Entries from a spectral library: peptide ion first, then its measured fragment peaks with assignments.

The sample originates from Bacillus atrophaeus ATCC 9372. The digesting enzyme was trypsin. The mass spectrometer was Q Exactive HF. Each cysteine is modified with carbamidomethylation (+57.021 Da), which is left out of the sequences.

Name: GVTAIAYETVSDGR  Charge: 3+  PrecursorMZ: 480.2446
```
- 102.06 (156) imm E
- 110.07 (127)
- 119.05 (63)
- 120.08 (333)
- 129.10 (943) a2
- 130.09 (160)
- 136.08 (1000) imm Y
- 141.07 (75)
- 147.11 (313)
- 155.08 (107)
- 157.10 (129) b2
- 157.13 (635)
- 173.09 (78)
- 173.13 (74)
- 175.12 (188) y1
- 185.13 (310)
- 187.07 (79)
- 199.18 (79)
- 230.15 (104) a3
- 232.14 (359) y2
- 235.11 (68)
- 240.10 (84)
- 248.16 (978)
- 251.10 (574)
- 258.14 (77) b3
- 265.12 (129)
- 279.10 (171)
- 293.11 (137)
- 300.16 (72)
- 347.17 (90) y3
- 350.13 (102)
- 355.12 (118)
- 363.19 (144)
- 408.14 (97)
- 434.20 (390) y4
- 471.23 (64)
- 472.24 (66)
- 473.22 (112)
- 491.28 (139)
- 533.27 (127) y5
- 570.28 (302)
- 583.27 (66)
- 600.29 (62)
- 604.36 (198)
- 627.79 (278)
- 634.31 (160) y6
- 656.31 (79)
- 663.31 (391)
- 711.33 (114)
- 719.40 (217)
- 729.35 (65)
- 763.36 (116) y7
- 829.43 (127)
- 830.42 (192)
- 847.44 (238)
- 860.40 (98)
- 861.40 (156)
- 892.41 (117)
- 926.41 (86) y8
- 958.48 (94)
- 976.49 (276)
- 997.46 (96) y9
- 1007.43 (174)
- 1078.46 (215)
```
Assignment confidence: near certain

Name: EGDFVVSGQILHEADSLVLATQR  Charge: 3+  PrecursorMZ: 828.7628
```
- 171.11 (79)
- 175.12 (158) y1
- 200.14 (76)
- 215.14 (113)
- 219.15 (68) int(FV-CO)
- 247.14 (75) int(FV)
- 263.10 (90) int(DF)
- 273.12 (115) int(SGQ)
- 284.09 (268) b3-H2O
- 302.10 (256) b3
- 320.12 (88) int(GDF)
- 356.14 (70)
- 386.20 (95) int(SGQI)
- 391.20 (71)
- 397.17 (76)
- 403.16 (340)
- 404.23 (121) y3
- 421.17 (189) a4
- 423.26 (74)
- 431.16 (305) b4-H2O
- 449.17 (148) b4
- 475.27 (237) y4
- 484.22 (71)
- 502.23 (179)
- 503.22 (98)
- 520.24 (137) a5
- 530.22 (211) b5-H2O
- 548.24 (175) b5
- 569.26 (67)
- 588.35 (321) y5
- 604.29 (66)
- 670.35 (187) y12++
- 687.42 (225) y6
- 726.90 (82) y13++
- 727.39 (78)
- 735.41 (71)
- 765.39 (112)
- 843.40 (137)
- 864.45 (72)
- 875.97 (201) y16++
- 887.53 (227) y8
- 910.98 (84) y17-NH3++
- 919.49 (724) y17++
- 931.53 (263)
- 960.51 (117) y18-NH3++
- 969.03 (1000) y18++
- 1002.54 (151) y9
- 1018.56 (327) y19++
- 1019.55 (140)
- 1027.01 (77)
- 1057.49 (135)
- 1059.57 (184)
- 1073.59 (287) y10
- 1075.57 (75)
- 1092.62 (81)
- 1108.52 (73)
- 1119.54 (79)
- 1130.61 (204)
- 1202.63 (323) y11
- 1204.61 (78)
- 1339.70 (463) y12
- 1415.74 (68)
- 1452.76 (172) y13
- 1454.74 (68)
```
Assignment confidence: near certain